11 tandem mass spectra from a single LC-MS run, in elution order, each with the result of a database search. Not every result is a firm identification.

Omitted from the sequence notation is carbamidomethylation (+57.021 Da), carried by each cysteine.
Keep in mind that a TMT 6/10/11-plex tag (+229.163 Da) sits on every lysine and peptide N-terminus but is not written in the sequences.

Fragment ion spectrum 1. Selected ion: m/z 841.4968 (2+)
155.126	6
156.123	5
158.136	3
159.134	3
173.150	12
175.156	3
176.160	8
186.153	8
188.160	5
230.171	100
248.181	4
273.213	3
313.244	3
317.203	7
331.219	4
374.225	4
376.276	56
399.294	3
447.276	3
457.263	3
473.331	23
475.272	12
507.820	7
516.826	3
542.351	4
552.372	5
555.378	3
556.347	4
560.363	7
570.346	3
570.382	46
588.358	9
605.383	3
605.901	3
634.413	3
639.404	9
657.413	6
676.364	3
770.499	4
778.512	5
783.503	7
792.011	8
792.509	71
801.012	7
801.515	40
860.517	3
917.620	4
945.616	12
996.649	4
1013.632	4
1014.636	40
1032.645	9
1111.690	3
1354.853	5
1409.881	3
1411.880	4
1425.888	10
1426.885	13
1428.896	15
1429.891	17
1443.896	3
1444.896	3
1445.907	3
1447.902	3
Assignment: SGTLKS[Phospho]PPK
Confidence: 0.99
Assigned peaks:
y(1): 376.276
y(2): 473.331
y(3): 570.382
b(1): 317.203
b(2): 374.225
b(3): 475.272
b(4): 588.358
b(5): 945.616
y(3)-H2O: 552.372
y(4)-H3PO4: 639.404
y(6)-H3PO4^2: 555.378
y(7)-H3PO4^2: 605.901
y(8)-H3PO4^2: 634.413
b(3)-H2O: 457.263
b(4)-H2O: 570.346
b(6)-H3PO4: 1014.636
b(6)-H3PO4^2: 507.820
b(7)-H3PO4: 1111.690
b(7)-H3PO4^2: 556.347
a(3): 447.276
a(4): 560.363
a(5): 917.620
p-H3PO4^2: 792.509
intact tag: 230.171

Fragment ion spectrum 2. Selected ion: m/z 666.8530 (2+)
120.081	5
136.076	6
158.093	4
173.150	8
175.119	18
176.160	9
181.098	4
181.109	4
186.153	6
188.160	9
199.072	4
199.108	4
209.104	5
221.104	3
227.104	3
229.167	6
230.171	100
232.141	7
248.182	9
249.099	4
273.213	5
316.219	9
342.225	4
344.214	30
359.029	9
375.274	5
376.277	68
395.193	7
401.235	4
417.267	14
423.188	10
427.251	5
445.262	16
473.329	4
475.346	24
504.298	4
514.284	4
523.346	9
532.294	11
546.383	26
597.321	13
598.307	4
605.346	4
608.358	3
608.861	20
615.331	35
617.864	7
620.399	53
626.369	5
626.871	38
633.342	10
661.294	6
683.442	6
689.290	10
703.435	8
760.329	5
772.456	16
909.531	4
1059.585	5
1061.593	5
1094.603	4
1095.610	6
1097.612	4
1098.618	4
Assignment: NTST[Phospho]PFK
Confidence: 0.99
Assigned peaks:
y(1): 376.277
y(2): 523.346
y(3): 620.399
b(1): 344.214
b(2): 445.262
b(3): 532.294
y(4)-H3PO4: 703.435
b(2)-H2O: 427.251
b(3)-H2O: 514.284
b(4)-H3PO4: 615.331
a(1): 316.219
a(2): 417.267
a(3): 504.298
p-H3PO4^2: 617.864
imm(F): 120.081
intact tag: 230.171

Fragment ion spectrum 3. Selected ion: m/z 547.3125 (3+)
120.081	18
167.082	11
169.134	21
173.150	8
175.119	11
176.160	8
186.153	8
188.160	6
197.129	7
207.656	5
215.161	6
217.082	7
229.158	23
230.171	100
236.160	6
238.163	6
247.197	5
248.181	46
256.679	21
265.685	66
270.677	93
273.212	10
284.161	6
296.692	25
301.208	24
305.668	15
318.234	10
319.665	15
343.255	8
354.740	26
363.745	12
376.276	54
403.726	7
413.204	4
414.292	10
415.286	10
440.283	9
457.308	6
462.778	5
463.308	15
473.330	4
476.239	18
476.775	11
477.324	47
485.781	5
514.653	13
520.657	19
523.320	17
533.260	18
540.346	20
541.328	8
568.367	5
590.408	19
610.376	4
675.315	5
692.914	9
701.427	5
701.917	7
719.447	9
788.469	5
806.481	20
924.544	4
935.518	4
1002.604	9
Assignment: ART[Phospho]PVSELTK
Confidence: 0.99
Assigned peaks:
y(1): 376.276
y(2): 477.324
y(3): 590.408
y(4): 719.447
y(5): 806.481
y(7): 1002.604
b(1): 301.208
b(2): 457.308
b(2)^2: 229.158
b(3)^2: 319.665
y(5)-H2O: 788.469
b(2)-NH3: 440.283
b(3)-H3PO4: 540.346
b(3)-H3PO4^2: 270.677
b(7)-H3PO4^2: 476.775
a(1): 273.212
p-H3PO4^3: 514.653
internal-PVS: 284.161
internal-PVSE: 413.204
intact tag: 230.171

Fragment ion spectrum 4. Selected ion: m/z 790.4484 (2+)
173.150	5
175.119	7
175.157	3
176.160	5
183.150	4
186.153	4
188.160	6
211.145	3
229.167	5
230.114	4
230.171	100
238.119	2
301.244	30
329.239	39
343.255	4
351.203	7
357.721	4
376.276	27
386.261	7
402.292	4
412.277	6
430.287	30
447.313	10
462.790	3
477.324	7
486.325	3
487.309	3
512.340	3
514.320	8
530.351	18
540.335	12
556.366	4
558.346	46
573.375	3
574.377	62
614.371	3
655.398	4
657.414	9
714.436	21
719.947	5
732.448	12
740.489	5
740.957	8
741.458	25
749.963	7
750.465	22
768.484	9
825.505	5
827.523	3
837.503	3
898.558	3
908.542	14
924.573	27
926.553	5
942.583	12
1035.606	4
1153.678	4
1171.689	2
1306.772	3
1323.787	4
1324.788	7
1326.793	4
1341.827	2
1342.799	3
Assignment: VTQPLGT[Phospho]PTK
Confidence: 0.99
Assigned peaks:
y(1): 376.276
y(2): 477.324
y(3): 574.377
b(1): 329.239
b(2): 430.287
b(3): 558.346
b(4): 655.398
b(5): 768.484
b(6): 825.505
y(3)-H2O: 556.366
y(4)-H3PO4: 657.414
y(5)-H3PO4: 714.436
y(5)-H3PO4^2: 357.721
y(6)-H3PO4: 827.523
y(7)-H3PO4: 924.573
y(7)-H3PO4^2: 462.790
y(9)-H3PO4: 1153.678
b(2)-H2O: 412.277
b(3)-H2O: 540.335
b(7)-H3PO4: 908.542
a(1): 301.244
a(2): 402.292
a(3): 530.351
a(5): 740.489
p-H3PO4^2: 741.458
internal-PL-CO: 183.150
internal-PL: 211.145
internal-TQ: 230.114
intact tag: 230.171

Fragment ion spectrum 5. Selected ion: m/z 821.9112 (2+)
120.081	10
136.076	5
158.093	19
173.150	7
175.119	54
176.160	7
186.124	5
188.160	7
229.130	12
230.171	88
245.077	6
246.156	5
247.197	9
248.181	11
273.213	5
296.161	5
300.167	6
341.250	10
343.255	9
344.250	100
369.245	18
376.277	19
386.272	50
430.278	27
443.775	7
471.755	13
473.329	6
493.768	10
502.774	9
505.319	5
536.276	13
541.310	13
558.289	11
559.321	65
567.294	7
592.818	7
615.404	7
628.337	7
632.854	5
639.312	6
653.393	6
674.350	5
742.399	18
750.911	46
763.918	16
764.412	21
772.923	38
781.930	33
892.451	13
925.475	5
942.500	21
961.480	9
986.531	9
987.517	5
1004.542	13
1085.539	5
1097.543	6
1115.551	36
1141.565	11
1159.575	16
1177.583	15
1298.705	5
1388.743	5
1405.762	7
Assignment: RPTS[Phospho]FADELAAR
Confidence: 0.95
Runners-up: RPT[Phospho]SFADELAAR (0.05)
The peaks do not settle the modification site.
Assigned peaks (first sequence):
y(1): 175.119
y(2): 246.156
y(4): 430.278
y(5): 559.321
y(6): 674.350
y(8): 892.451
b(1): 386.272
y(1)-NH3: 158.093
y(2)-NH3: 229.130
y(3)-NH3: 300.167
y(5)-H2O: 541.310
y(9)-H3PO4: 961.480
y(11)-H3PO4: 1159.575
b(4)-H3PO4: 653.393
b(7)-H3PO4: 986.531
b(7)-H3PO4^2: 493.768
b(8)-H3PO4^2: 558.289
p-H3PO4^2: 772.923
imm(F): 120.081
intact tag: 230.171

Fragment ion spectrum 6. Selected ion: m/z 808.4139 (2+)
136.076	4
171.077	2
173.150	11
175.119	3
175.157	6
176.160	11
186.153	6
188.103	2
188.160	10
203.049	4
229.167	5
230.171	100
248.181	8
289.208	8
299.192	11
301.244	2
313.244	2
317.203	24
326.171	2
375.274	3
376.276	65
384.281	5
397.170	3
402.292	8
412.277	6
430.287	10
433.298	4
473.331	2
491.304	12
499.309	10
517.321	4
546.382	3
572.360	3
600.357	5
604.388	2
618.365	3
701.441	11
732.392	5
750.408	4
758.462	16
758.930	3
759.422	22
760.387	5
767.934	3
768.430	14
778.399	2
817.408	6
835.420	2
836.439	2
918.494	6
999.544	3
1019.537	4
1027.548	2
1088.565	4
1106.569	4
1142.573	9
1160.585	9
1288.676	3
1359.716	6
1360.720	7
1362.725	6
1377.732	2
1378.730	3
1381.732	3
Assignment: SIS[Phospho]TCGPLDK
Confidence: 0.50
Runners-up: SIST[Phospho]CGPLDK (0.35); S[Phospho]ISTCGPLDK (0.15)
The peaks do not settle the modification site.
Assigned peaks (first sequence):
y(1): 376.276
y(2): 491.304
y(3): 604.388
y(4): 701.441
y(5): 758.462
y(6): 918.494
y(7): 1019.537
b(1): 317.203
b(2): 430.287
y(8)-H3PO4: 1088.565
b(2)-H2O: 412.277
b(3)-H3PO4: 499.309
b(4)-H3PO4: 600.357
b(5)-H3PO4: 760.387
b(6)-H3PO4: 817.408
b(8)-H3PO4: 1027.548
b(9)-H3PO4: 1142.573
a(1): 289.208
a(2): 402.292
p-H3PO4^2: 759.422
internal-PLD: 326.171
intact tag: 230.171

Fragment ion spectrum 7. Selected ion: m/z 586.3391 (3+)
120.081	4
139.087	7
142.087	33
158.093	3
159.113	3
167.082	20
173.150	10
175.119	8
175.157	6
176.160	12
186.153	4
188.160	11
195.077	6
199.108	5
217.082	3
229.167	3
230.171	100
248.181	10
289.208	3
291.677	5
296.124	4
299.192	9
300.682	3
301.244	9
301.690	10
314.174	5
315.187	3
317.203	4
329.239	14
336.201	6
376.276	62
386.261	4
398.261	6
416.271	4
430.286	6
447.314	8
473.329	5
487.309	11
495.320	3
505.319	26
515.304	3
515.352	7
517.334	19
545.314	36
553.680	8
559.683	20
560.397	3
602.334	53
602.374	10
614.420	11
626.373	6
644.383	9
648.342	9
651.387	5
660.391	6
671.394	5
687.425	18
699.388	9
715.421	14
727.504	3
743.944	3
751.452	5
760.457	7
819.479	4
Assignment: SVIDT[Phospho]STIVRK
Confidence: 0.40
Runners-up: SVIDTS[Phospho]TIVRK (0.30); SVIDTST[Phospho]IVRK (0.15); something unlisted (0.15)
The peaks do not settle the modification site.
Assigned peaks (first sequence):
y(1): 376.276
b(1): 317.203
b(2): 416.271
b(4): 644.383
y(2)-NH3: 515.352
y(3)-NH3: 614.420
y(4)-NH3: 727.504
b(2)-H2O: 398.261
b(4)-H2O: 626.373
a(1): 289.208
p-H3PO4^3: 553.680
intact tag: 230.171

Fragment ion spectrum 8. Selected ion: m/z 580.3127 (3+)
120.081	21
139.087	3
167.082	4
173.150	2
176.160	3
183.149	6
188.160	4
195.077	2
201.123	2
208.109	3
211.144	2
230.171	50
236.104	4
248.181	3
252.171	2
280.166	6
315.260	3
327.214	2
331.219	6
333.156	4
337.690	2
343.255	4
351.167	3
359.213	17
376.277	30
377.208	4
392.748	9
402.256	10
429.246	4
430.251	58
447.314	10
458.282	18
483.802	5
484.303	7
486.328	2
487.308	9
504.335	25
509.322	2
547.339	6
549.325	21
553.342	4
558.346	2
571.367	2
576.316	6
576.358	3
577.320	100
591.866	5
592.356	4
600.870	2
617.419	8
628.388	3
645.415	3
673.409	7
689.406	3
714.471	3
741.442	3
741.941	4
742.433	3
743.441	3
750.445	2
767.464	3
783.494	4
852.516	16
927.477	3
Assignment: EAFPPSS[Phospho]PLQK
Confidence: 0.90
Runners-up: EAFPPS[Phospho]SPLQK (0.10)
The peaks do not settle the modification site.
Assigned peaks (first sequence):
y(1): 376.277
y(2): 504.335
y(3): 617.419
y(4): 714.471
b(1): 359.213
b(2): 430.251
b(3): 577.320
y(2)-H2O: 486.328
y(2)-NH3: 487.308
y(5)-H3PO4: 783.494
b(7)-H3PO4: 927.477
a(1): 331.219
a(2): 402.256
a(3): 549.325
internal-PL-CO: 183.149
internal-PL: 211.144
imm(F): 120.081
intact tag: 230.171

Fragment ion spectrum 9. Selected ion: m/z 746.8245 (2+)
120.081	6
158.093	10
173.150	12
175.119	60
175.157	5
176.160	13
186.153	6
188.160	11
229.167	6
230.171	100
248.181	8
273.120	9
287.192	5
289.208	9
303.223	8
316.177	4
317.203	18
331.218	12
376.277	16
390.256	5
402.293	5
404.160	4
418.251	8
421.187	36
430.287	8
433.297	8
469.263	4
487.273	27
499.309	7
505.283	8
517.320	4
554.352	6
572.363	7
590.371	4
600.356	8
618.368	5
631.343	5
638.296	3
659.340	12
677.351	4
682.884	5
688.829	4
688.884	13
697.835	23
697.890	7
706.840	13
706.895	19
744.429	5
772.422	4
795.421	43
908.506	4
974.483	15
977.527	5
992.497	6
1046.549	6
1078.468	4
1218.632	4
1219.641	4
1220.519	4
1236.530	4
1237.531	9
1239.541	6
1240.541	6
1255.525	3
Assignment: SLSCLS[Phospho]DMDR
Confidence: 0.90
Runners-up: SLS[Phospho]CLSDMDR (0.10)
The peaks do not settle the modification site.
Assigned peaks (first sequence):
y(1): 175.119
y(3): 421.187
b(1): 317.203
b(2): 430.287
b(3): 517.320
b(4): 677.351
y(1)-NH3: 158.093
y(2)-NH3: 273.120
y(3)-NH3: 404.160
y(9)-H3PO4: 1078.468
b(3)-H2O: 499.309
b(4)-H2O: 659.340
b(5)-H2O: 772.422
b(7)-H3PO4: 974.483
a(1): 289.208
a(2): 402.293
p-H3PO4^2: 697.835
intact tag: 230.171

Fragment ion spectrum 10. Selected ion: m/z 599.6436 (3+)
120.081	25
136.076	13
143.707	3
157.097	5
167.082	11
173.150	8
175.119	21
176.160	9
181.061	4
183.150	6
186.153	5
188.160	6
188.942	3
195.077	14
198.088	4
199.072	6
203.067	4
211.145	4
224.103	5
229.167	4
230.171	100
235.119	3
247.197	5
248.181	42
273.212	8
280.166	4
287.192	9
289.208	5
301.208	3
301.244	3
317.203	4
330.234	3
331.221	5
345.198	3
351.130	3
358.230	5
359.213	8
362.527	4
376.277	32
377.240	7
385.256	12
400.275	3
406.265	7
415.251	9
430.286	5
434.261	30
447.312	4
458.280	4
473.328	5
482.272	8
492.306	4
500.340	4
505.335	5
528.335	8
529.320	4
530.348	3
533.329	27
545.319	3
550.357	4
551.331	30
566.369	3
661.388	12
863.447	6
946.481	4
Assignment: GFVQSDTALPS[Phospho]PIR
Confidence: 0.95
Assigned peaks:
y(1): 175.119
y(3): 385.256
b(1): 287.192
b(2): 434.261
b(3): 533.329
b(4): 661.388
b(6): 863.447
y(5)-H3PO4: 551.331
b(7)-H2O: 946.481
a(2): 406.265
a(3): 505.335
imm(F): 120.081
intact tag: 230.171

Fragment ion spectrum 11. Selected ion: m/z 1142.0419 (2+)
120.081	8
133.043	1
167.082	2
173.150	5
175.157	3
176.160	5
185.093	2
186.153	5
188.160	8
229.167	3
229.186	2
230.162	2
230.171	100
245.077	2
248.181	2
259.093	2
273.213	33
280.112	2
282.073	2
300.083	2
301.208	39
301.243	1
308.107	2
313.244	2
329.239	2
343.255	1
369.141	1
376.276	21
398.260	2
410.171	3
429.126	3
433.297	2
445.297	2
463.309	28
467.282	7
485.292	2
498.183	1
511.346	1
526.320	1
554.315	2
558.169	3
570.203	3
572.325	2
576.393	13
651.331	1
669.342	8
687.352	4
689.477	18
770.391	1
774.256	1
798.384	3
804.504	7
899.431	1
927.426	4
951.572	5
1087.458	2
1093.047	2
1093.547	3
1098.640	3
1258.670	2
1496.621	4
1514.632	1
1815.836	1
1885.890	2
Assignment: APSS[Phospho]DEECFFDLLSK
Confidence: 0.90
Runners-up: APS[Phospho]SDEECFFDLLSK (0.05)
The peaks do not settle the modification site.
Assigned peaks (first sequence):
y(1): 376.276
y(2): 463.309
y(3): 576.393
y(4): 689.477
y(5): 804.504
y(6): 951.572
y(7): 1098.640
y(8): 1258.670
b(1): 301.208
b(2): 398.260
b(3): 485.292
y(2)-H2O: 445.297
b(3)-H2O: 467.282
b(4)-H3PO4: 554.315
b(5)-H3PO4: 669.342
b(6)-H3PO4: 798.384
b(7)-H3PO4: 927.426
b(8)-H3PO4: 1087.458
b(11)-H3PO4: 1496.621
a(1): 273.213
p-H3PO4^2: 1093.047
internal-PS-H2O: 167.082
internal-PS: 185.093
internal-DE: 245.077
internal-EE: 259.093
internal-CF-CO: 280.112
internal-CF: 308.107
internal-FFD: 410.171
internal-CFFD: 570.203
imm(F): 120.081
imm(C(cam)): 133.043
intact tag: 230.171
p-H3PO4^2+i: 1093.547

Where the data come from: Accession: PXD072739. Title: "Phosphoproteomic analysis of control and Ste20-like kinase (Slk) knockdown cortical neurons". The analysed material came from Mus musculus. Recorded for this sample: material: cultured cortical neurons; time: 14-15 days in vitro; medium: Basal Medium Eagle with B-27, FBS, glucose, L-glutamine; extract: phosphopeptide enrichment; mixed conditions: control vector (channels 126-128C) and Slk knockdown shRNA (channels 129N-131). Digestion: trypsin. Instrument: Q Exactive, HCD.